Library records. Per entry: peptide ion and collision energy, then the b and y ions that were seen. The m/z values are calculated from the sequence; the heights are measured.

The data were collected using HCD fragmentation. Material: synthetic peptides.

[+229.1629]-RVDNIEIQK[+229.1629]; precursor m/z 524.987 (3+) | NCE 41
193.639 (0.07)[b1++] 300.687 (1.00)[b3++]
357.708 (0.37)[b4++] 376.276 (0.34)[y1]
386.271 (0.03)[b1] 414.250 (0.10)[b5++]
478.772 (0.45)[b6++] 485.340 (0.02)[b2]
504.334 (0.44)[y2] 535.314 (0.05)[b7++]
599.343 (0.03)[b8++] 600.367 (0.10)[b3]
617.418 (0.28)[y3] 714.410 (0.13)[b4]
746.461 (0.13)[y4] 827.494 (0.04)[b5]
859.545 (0.02)[y5] 956.536 (0.21)[b6]
973.588 (0.05)[y6] 1069.620 (0.03)[b7]
1197.679 (0.02)[b8]

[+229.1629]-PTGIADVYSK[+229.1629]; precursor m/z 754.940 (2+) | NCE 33
327.223 (0.02)[b1] 376.276 (0.34)[y1]
428.271 (0.26)[b2] 463.308 (0.40)[y2]
485.292 (0.31)[b3] 598.376 (0.42)[b4]
626.371 (0.40)[y3] 669.413 (0.22)[b5]
725.440 (0.81)[y4] 784.440 (1.00)[b6]
840.466 (0.23)[y5] 883.509 (0.24)[b7]
911.504 (0.36)[y6] 1024.588 (0.05)[y7]
1046.572 (0.13)[b8] 1081.609 (0.14)[y8]
1133.604 (0.05)[b9] 1182.657 (0.06)[y9]

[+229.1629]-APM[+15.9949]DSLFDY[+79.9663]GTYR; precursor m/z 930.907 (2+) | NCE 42
175.119 (0.51)[y1] 301.207 (1.00)[b1]
338.182 (0.22)[y2] 398.260 (0.05)[b2]
439.230 (0.04)[y3] 496.251 (0.16)[y4]
660.322 (0.09)[b4] 739.281 (0.59)[y5]
747.354 (0.04)[b5] 854.308 (0.08)[y6]
1001.376 (0.11)[y7] 1114.460 (0.06)[y8]
1122.534 (0.04)[b8] 1201.493 (0.26)[y9]
1316.520 (0.06)[y10]

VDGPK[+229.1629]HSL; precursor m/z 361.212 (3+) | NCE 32
110.071 (1.00)[H immonium] 132.102 (0.08)[y1]
215.103 (0.19)[b2] 219.134 (0.25)[y2]
356.193 (0.37)[y3] 405.755 (0.19)[y5++]
434.266 (0.81)[y6++] 491.780 (0.63)[y7++]
713.451 (0.13)[y4]

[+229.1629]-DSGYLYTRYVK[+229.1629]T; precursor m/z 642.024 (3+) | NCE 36
345.197 (0.43)[b1] 432.229 (0.12)[b2]
448.282 (0.09)[y5++] 477.323 (0.57)[y2]
489.251 (0.24)[b3] 498.806 (0.07)[y6++]
576.392 (0.34)[y3] 580.337 (0.09)[y7++]
593.309 (0.45)[b8++] 636.879 (0.05)[y8++]
652.314 (0.98)[b4] 674.840 (0.07)[b9++]
718.411 (0.05)[y9++] 724.375 (0.10)[b10++]
739.455 (0.59)[y4] 746.922 (0.12)[y10++]
765.398 (1.00)[b5] 790.438 (0.79)[y11++]
928.461 (0.26)[b6] 1029.509 (0.07)[b7]

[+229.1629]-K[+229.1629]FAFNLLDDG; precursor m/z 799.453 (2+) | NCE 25
191.066 (0.01)[y2] 306.093 (0.02)[y3]
419.177 (0.03)[y4] 532.261 (0.02)[y5]
533.826 (0.17)[b5++] 587.428 (0.04)[b1]
590.368 (0.55)[b6++] 646.304 (0.01)[y6]
646.910 (0.74)[b7++] 704.424 (0.98)[b8++]
734.497 (0.02)[b2] 761.937 (1.00)[b9++]
805.534 (0.03)[b3] 952.602 (0.02)[b4]
1066.645 (0.03)[b5] 1179.729 (0.03)[b6]
1292.813 (0.01)[b7]

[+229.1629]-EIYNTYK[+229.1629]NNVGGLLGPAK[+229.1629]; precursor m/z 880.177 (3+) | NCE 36
359.213 (0.56)[b1] 376.276 (0.48)[y1]
472.297 (0.33)[b2] 544.366 (0.56)[y3]
601.387 (1.00)[y4] 635.360 (0.19)[b3]
685.890 (0.19)[b7++] 714.471 (0.44)[y5]
742.911 (0.22)[b8++] 749.403 (0.19)[b4]
799.933 (0.67)[b9++] 813.509 (0.11)[y12++]
827.555 (0.07)[y6] 849.467 (0.37)[b10++]
850.451 (0.19)[b5] 877.978 (0.19)[b11++]
884.577 (0.15)[y7] 895.040 (0.07)[y13++]
906.488 (0.44)[b12++] 941.598 (0.59)[y8]
945.564 (0.07)[y14++] 963.030 (0.41)[b13++]
1002.586 (0.11)[y15++] 1013.514 (0.11)[b6]
1019.572 (0.26)[b14++] 1040.667 (0.15)[y9]
1048.083 (0.19)[b15++] 1084.117 (0.19)[y16++]
1132.128 (0.07)[b17++] 1140.659 (0.15)[y17++]
1154.709 (0.07)[y10] 1268.752 (0.11)[y11]
1370.772 (0.04)[b7]

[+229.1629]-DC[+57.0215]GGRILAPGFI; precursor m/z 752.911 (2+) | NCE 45
132.102 (0.12)[y1] 279.170 (0.51)[y2]
336.192 (0.10)[y3] 345.197 (1.00)[b1]
433.245 (0.51)[y4] 501.274 (0.33)[b7++]
504.282 (0.10)[y5] 505.228 (0.31)[b2]
536.792 (0.27)[b8++] 562.249 (0.31)[b3]
585.319 (0.10)[b9++] 613.829 (0.18)[b10++]
619.271 (0.41)[b4] 775.372 (0.14)[b5]
888.456 (0.14)[b6] 1000.594 (0.08)[y10]
1001.540 (0.18)[b7] 1072.577 (0.06)[b8]
1160.625 (0.41)[y11]

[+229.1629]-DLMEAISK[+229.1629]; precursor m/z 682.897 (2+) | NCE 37
345.197 (1.00)[b1] 376.276 (0.41)[y1]
458.281 (0.58)[b2] 463.308 (0.82)[y2]
576.392 (0.35)[y3] 589.322 (0.47)[b3]
647.429 (0.51)[y4] 718.364 (0.81)[b4]
776.472 (0.41)[y5] 789.401 (0.95)[b5]
902.485 (0.46)[b6] 907.512 (0.39)[y6]
989.518 (0.15)[b7] 1020.596 (0.33)[y7]

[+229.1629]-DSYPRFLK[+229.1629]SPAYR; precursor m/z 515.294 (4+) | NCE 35
175.119 (0.41)[y1] 253.640 (0.02)[y4++]
338.182 (0.02)[y2] 345.197 (0.55)[b1]
409.219 (0.03)[y3] 424.727 (0.15)[b5++]
432.229 (0.31)[b2] 475.785 (0.16)[y6++]
488.628 (0.08)[y10+++] 489.290 (0.08)[b8+++]
506.272 (0.13)[y4] 518.301 (0.18)[b9+++]
532.327 (0.23)[y7++] 550.652 (0.03)[b10+++]
571.993 (1.00)[y12+++] 574.331 (0.56)[b11+++]
593.304 (0.10)[y5] 595.292 (0.33)[b3]
605.861 (0.39)[y8++] 628.685 (0.43)[b12+++]
860.993 (0.03)[b11++]

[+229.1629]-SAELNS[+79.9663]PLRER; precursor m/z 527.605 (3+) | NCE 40
175.119 (1.00)[y1] 230.635 (0.09)[y3++]
304.162 (0.13)[y2] 317.202 (0.16)[b1]
335.703 (0.66)[y5++] 388.239 (0.29)[b2]
517.282 (0.88)[b3] 630.366 (0.25)[b4]
744.409 (0.20)[b5]

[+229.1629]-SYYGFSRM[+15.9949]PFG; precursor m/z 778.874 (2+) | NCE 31
223.108 (0.09)[y2] 317.202 (0.51)[b1]
320.160 (0.70)[y3] 467.196 (0.08)[y4]
480.266 (0.34)[b2] 545.780 (1.00)[b7++]
619.297 (0.29)[b8++] 643.329 (0.27)[b3]
700.350 (0.23)[b4] 741.358 (0.09)[b10++]
847.419 (0.30)[b5] 914.419 (0.09)[y8]
934.451 (0.14)[b6] 1077.482 (0.08)[y9]
1090.552 (0.10)[b7] 1240.546 (0.07)[y10]
1334.640 (0.22)[b9]

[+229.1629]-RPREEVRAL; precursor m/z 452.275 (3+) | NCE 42
132.102 (0.60)[y1] 193.639 (0.16)[b1++]
203.139 (0.34)[y2] 320.216 (0.48)[b3++]
359.240 (0.20)[y3] 384.738 (0.20)[b4++]
386.271 (0.18)[b1] 449.259 (0.64)[b5++]
458.309 (1.00)[y4] 483.324 (0.22)[b2]
485.277 (0.54)[y8++] 498.793 (0.86)[b6++]
587.351 (0.44)[y5] 716.394 (0.50)[y6]
969.548 (0.08)[y8] 996.579 (0.06)[b6]

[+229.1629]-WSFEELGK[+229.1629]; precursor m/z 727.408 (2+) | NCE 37
376.276 (0.44)[y1] 416.250 (0.82)[b1]
433.297 (1.00)[y2] 503.282 (0.60)[b2]
546.381 (0.69)[y3] 650.350 (0.28)[b3]
675.424 (0.51)[y4] 779.393 (0.63)[b4]
804.466 (0.36)[y5] 908.435 (0.94)[b5]
951.535 (0.41)[y6] 1021.519 (0.41)[b6]
1038.567 (1.00)[y7] 1078.541 (0.15)[b7]